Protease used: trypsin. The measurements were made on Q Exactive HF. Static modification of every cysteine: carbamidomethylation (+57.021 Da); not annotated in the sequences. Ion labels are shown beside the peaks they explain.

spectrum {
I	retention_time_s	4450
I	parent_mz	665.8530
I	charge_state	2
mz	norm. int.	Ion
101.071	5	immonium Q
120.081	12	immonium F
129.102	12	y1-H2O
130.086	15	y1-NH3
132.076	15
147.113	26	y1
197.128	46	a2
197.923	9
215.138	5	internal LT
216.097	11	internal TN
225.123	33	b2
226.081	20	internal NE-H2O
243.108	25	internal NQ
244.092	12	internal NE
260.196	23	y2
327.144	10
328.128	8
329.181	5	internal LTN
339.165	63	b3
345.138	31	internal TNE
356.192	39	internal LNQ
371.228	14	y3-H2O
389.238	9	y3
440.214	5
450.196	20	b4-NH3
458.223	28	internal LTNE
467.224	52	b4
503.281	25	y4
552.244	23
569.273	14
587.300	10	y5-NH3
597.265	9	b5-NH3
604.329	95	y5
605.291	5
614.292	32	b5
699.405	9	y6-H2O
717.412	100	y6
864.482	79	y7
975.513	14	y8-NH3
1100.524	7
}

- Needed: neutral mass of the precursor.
  The expression (m/z − 1.00728) × 2 evaluates to 1329.691 Da.

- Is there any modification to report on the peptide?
  Yes, the following: cyclisation to pyroglutamate on the N-terminus.

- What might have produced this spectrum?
  (-17.03)-QLNQFLTNEIK
Reliability: very high
Alternative assignments: none found